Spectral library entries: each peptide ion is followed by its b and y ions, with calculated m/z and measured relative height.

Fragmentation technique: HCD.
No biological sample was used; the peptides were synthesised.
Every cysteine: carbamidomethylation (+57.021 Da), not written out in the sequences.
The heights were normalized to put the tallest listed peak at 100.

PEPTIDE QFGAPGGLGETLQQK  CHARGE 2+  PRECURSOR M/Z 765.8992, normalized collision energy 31
147.113  33% [y1]
275.171  8% [y2]
276.134  24% [b2]
333.156  34% [b3]
404.193  25% [b4]
564.306  50% [y11++]
617.362  9% [y5]
803.426  24% [y7]
916.510  12% [y8]
1030.553  18% [y10]
1127.605  100% [y11]
1255.664  16% [y13]

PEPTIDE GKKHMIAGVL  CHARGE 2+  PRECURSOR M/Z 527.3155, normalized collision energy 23
132.102  5% [y1]
186.124  3% [b2]
231.170  3% [y2]
288.192  1% [y3]
314.219  5% [b3]
359.229  3% [y4]
383.723  2% [b7++]
412.234  4% [b8++]
451.278  2% [b4]
461.768  100% [b9++]
472.313  1% [y5]
498.805  1% [y9++]
582.318  2% [b5]
603.353  2% [y6]
695.402  7% [b6]
740.412  7% [y7]
766.439  6% [b7]
823.461  5% [b8]
868.507  3% [y8]
922.529  8% [b9]

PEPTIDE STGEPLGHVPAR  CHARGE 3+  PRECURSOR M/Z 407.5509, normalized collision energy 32
172.108  1% [y3++]
175.119  20% [y1]
189.087  23% [b2]
246.108  2% [b3]
246.156  2% [y2]
290.172  16% [y5++]
318.682  31% [y6++]
343.209  80% [y3]
375.151  1% [b4]
375.224  20% [y7++]
423.751  100% [y8++]
442.277  36% [y4]
516.783  7% [y10++]
567.307  1% [y11++]
579.336  20% [y5]
636.358  73% [y6]
749.442  22% [y7]
846.494  26% [y8]

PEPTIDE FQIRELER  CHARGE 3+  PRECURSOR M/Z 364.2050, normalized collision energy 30
175.119  58% [y1]
273.163  1% [b4++]
276.134  6% [b2]
304.162  9% [y2]
351.698  13% [y5++]
408.240  96% [y6++]
417.246  12% [y3]
472.270  100% [y7++]
546.288  18% [y4]
787.446  3% [b6]

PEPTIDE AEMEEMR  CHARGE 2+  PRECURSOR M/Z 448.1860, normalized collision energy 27
175.119  14% [y1]
201.087  39% [b2]
306.159  14% [y2]
348.146  11% [y5++]
435.202  17% [y3]
564.245  39% [y4]
695.285  100% [y5]
824.328  8% [y6]

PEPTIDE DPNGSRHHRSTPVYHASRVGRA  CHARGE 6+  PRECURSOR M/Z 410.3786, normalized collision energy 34
213.087  2% [b2]
285.163  30% [y8+++]
303.178  4% [y3]
323.193  28% [y6++]
339.518  5% [y9+++]
358.712  75% [y7++]
402.246  4% [y4]
427.241  100% [y8++]
508.773  59% [y9++]
558.307  17% [y10++]
565.305  6% [y15+++]
606.833  11% [y11++]
700.873  2% [y13++]

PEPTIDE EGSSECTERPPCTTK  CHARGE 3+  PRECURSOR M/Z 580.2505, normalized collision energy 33
147.113  10% [y1]
187.071  5% [b2]
248.160  10% [y2]
349.208  3% [y3]
352.176  3% [y6++]
430.226  13% [y7++]
494.748  14% [y8++]
545.271  39% [y9++]
606.292  3% [y5]
625.287  100% [y10++]
689.808  49% [y11++]
703.344  19% [y6]
733.324  43% [y12++]
776.840  20% [y13++]
805.351  13% [y14++]
859.445  3% [y7]

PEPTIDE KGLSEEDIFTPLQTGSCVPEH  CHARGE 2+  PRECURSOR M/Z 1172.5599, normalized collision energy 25
156.077  26% [y1]
285.119  2% [y2]
299.208  4% [b3]
382.172  100% [y3]
481.241  7% [y4]
515.282  5% [b5]
641.271  4% [y5]
644.325  7% [b6]
728.303  3% [y6]
759.352  21% [b7]
785.325  11% [y7]
872.436  26% [b8]
886.372  14% [y8]
1014.431  5% [y9]
1019.504  27% [b9]
1108.512  4% [y20++]
1120.552  49% [b10]
1224.568  62% [y11]
1325.615  26% [y12]
1330.689  7% [b12]
1458.747  9% [b13]
1472.684  19% [y13]
1559.795  3% [b14]
1585.768  9% [y14]
1616.817  2% [b15]
1700.795  4% [y15]
1703.849  3% [b16]
1863.879  4% [b17]
1962.948  26% [b18]

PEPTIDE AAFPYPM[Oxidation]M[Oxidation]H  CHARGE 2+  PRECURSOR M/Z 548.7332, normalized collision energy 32
143.081  9% [b2]
156.077  7% [y1]
274.104  3% [y4++]
290.150  5% [b3]
303.112  8% [y2]
355.635  5% [y5++]
387.203  1% [b4]
404.162  37% [y6++]
450.148  4% [y3]
477.696  9% [y7++]
547.200  100% [y4]
710.264  15% [y5]
807.316  30% [y6]
954.385  1% [y7]

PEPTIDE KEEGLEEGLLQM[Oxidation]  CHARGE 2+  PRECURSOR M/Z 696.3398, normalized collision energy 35
166.053  100% [y1]
258.145  7% [b2]
294.112  51% [y2]
387.187  8% [b3]
407.196  18% [y3]
408.193  5% [b7++]
436.703  3% [b8++]
444.209  3% [b4]
493.245  2% [b9++]
520.280  1% [y4]
557.293  17% [b5]
577.301  2% [y5]
686.336  14% [b6]
706.344  1% [y6]
815.378  9% [b7]
835.387  1% [y7]
872.400  24% [b8]
985.484  42% [b9]
1098.568  20% [b10]
1226.626  6% [b11]

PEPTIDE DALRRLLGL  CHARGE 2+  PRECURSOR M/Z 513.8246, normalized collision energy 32
132.102  5% [y1]
187.071  4% [b2]
189.123  16% [y2]
300.155  1% [b3]
302.207  2% [y3]
306.682  5% [b5++]
363.224  2% [b6++]
364.250  2% [y6++]
415.292  1% [y4]
419.767  3% [b7++]
420.793  3% [y7++]
448.277  3% [b8++]
456.311  100% [y8++]
571.393  4% [y5]
612.358  1% [b5]

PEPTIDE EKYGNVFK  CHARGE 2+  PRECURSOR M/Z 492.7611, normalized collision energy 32
147.113  50% [y1]
254.150  1% [y4++]
258.145  6% [b2]
294.181  71% [y2]
346.174  1% [b6++]
364.192  2% [y6++]
393.250  12% [y3]
421.208  10% [b3]
428.240  23% [y7++]
478.230  1% [b4]
507.293  8% [y4]
564.314  53% [y5]
592.273  1% [b5]
691.341  3% [b6]
727.377  100% [y6]
838.409  2% [b7]
855.472  2% [y7]

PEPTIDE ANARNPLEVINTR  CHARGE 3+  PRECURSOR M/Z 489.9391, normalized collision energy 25
175.119  2% [y1]
186.087  4% [b2]
207.116  1% [b4++]
252.150  4% [y4++]
257.124  1% [b3]
264.138  3% [b5++]
276.167  3% [y2]
301.685  5% [y5++]
312.664  13% [b6++]
366.206  1% [y6++]
369.206  10% [b7++]
390.210  23% [y3]
413.226  1% [b4]
433.728  17% [b8++]
471.274  3% [y8++]
483.262  5% [b9++]
503.294  39% [y4]
527.268  34% [b5]
539.804  1% [b10++]
602.362  46% [y5]
606.346  3% [y10++]
624.321  1% [b6]
641.865  15% [y11++]
698.886  5% [y12++]
731.405  100% [y6]
737.405  11% [b7]
844.489  2% [y7]
866.448  17% [b8]
965.516  5% [b9]